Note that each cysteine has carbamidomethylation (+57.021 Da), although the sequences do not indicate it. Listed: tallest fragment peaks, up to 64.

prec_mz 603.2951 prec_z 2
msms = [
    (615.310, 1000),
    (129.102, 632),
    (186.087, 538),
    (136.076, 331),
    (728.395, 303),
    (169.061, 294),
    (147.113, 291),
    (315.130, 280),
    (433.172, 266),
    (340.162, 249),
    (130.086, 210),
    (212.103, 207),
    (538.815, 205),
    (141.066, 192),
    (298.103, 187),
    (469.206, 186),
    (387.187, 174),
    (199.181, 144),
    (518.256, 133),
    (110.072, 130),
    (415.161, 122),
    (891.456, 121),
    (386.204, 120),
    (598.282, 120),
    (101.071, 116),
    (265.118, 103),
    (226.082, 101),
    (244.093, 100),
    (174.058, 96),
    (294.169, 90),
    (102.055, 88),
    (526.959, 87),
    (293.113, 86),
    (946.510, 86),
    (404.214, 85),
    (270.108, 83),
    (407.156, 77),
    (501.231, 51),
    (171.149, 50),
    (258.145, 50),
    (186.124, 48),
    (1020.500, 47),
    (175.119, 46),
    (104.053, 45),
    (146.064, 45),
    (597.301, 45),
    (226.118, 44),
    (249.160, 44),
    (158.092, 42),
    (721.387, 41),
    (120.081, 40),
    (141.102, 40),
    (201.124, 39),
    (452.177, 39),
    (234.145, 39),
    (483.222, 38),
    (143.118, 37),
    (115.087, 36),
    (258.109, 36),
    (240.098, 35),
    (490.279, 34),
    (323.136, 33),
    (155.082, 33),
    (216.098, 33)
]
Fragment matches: 101.07 imm. Q; 102.06 imm. E; 129.10 y1-18; 130.09 y1-17; 136.08 imm. Y; 147.11 y1; 158.09 a2; 169.06 b2-17; 186.09 b2; 212.10 int PN; 216.10 int NE-28; 226.08 int NE-18; 240.10 int QE-18; 244.09 int NE; 258.11 int QE; 258.15 y2-18; 265.12 int EY-28; 293.11 int EY; 298.10 b3-17; 315.13 b3; 340.16 int PNQ; 386.20 y3-18; 387.19 y3-17; 404.21 y3; 407.16 int NEY; 469.21 int PNQE; 501.23 y4-17; 518.26 y4; 597.30 y5-18; 598.28 y5-17; 615.31 y5; 728.40 y6; 891.46 y7; 1020.50 y8
Ranked matches:
#1 ANEYLPNQEK [99%]
Mods: none; Error: +2.7 ppm; Matched intensity: 74%; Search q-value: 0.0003; From protein: FERM, ARHGEF and pleckstrin domain-containing protein 2 (Farp2, Q91VS8); Protein positions: 186-195; Protein's organism: Mus musculus; Stretches of unproven order: A1-N2, Q8-E9

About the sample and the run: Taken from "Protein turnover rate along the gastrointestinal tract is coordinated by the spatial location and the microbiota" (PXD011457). The analysed material came from Mus musculus. Epithelial cells were lysed in boiling SDS buffer, digested with LysC by FASP and fractionated by SAX into pH fractions. Mucus samples were prepared by FASP with guanidinium chloride. Analysis was by nanoLC-MS/MS on a Q Exactive. Conditions of this sample: fraction: SAX fraction pH 11. The fragmentation method was HCD.